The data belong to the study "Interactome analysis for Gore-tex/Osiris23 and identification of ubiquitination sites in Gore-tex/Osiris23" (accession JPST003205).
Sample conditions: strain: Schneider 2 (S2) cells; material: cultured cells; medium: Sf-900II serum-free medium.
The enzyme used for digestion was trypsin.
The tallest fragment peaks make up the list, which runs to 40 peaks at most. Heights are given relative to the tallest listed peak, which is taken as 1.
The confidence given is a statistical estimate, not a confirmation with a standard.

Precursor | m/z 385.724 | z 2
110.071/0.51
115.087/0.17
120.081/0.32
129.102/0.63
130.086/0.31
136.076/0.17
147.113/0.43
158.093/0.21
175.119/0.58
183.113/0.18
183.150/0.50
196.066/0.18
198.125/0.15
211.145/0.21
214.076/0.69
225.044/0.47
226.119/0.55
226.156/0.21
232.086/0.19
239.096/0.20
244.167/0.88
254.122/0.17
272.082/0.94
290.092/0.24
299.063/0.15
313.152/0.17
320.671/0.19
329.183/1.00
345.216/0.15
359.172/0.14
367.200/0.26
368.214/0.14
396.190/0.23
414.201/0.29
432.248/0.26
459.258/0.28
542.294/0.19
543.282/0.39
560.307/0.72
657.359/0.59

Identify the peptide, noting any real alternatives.
* LPQSTPK, probability 99%

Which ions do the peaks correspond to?
129.102: y1-H2O+ | 130.086: y1-NH3+ | 147.113: y1+ | 183.150: a2+ | 198.125: int(PQ-CO) | 211.145: b2+ | 226.119: int(PQ) | 226.156: y2-H2O+ | 244.167: y2+ | 313.152: int(PQS) | 320.671: y6-NH3++ | 329.183: y6++ | 345.216: y3+ | 414.201: int(PQST) | 432.248: y4+ | 542.294: y5-H2O+ | 543.282: y5-NH3+ | 560.307: y5+ | 657.359: y6+

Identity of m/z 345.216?
It is y3+ at m/z 345.216: the last 3 residues (TPK), charge 1+.

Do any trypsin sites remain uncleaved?
The peptide contains none.